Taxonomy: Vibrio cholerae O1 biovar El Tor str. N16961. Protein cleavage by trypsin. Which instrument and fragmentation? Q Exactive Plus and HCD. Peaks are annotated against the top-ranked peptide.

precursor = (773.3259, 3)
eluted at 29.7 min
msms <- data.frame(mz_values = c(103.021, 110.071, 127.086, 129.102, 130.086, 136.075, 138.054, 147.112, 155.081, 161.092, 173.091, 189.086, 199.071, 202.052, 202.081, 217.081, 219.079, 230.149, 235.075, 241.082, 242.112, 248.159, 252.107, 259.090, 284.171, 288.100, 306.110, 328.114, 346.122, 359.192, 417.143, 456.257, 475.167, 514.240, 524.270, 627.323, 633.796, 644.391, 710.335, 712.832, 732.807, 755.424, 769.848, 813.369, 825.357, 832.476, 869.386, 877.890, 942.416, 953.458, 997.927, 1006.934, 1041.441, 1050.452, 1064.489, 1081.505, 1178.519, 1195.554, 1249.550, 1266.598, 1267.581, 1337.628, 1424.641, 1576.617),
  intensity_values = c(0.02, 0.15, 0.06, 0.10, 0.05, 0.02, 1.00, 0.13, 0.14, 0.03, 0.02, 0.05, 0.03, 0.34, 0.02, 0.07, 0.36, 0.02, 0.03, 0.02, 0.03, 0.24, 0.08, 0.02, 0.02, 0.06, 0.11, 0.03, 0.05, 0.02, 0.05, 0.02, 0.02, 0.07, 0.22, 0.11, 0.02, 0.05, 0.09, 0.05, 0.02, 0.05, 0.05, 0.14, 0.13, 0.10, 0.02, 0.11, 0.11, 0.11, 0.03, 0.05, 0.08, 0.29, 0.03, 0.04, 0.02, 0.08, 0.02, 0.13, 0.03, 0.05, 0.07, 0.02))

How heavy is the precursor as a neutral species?
2316.956 Da, obtained as 3 × (m/z − 1.00728).

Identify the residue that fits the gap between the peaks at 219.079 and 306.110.
The gap equals 87.031 and corresponds to serine (S), which has a residue mass of 87.032.

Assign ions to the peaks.
mz,ion
147.112,y1 +K
248.159,y2 +T
524.270,y4 +FE
710.335,y6 +AD
825.357,y7 +D
953.458,y8 +K
1081.505,y9 +Q
1195.554,y10 +N
1266.598,y11 +A
633.796,y11^2
1337.628,y12 +A
712.832,y13^2 +S
769.848,y14^2 +N
813.369,y15^2 +S
877.890,y16^2 +E
942.416,y17^2 +E
1006.934,y18^2 +E
1050.452,y19^2 +S
219.079,b2 +AM(+15.99)
306.110,b3 +S
129.102,y1-H2O
130.086,y1-NH3
230.149,y2-H2O
359.192,y3-H2O
1064.489,y9-NH3
1178.519,y10-NH3
869.386,y16-NH3^2
997.927,y18-H2O^2
1041.441,y19-H2O^2
155.081,b2-CH4SO
242.112,b3-CH4SO
288.100,b3-H2O
417.143,b4-H2O
189.086,SE-CO internal
199.071,SE-H2O internal
202.081,SN internal
217.081,SE internal
235.075,M(+15.99)S internal
241.082,EE-H2O internal
259.090,EE internal
328.114,SEE-H2O internal
346.122,SEE internal
475.167,SEEE internal

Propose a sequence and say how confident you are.
1. AM(+15.99)SEEESNSAANQKDADFETK (99%)

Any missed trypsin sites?
Count: 1. Location: after K14.

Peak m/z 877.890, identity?
Ion y16^2 is the peak at m/z 877.890: the last 16 residues (ESNSAANQKDADFETK), charge 2+.

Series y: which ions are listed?
y1, y2, y4, y6, y7, y8, y9, y10, y11, y12, y13, y14, y15, y16, y17, y18 and y19.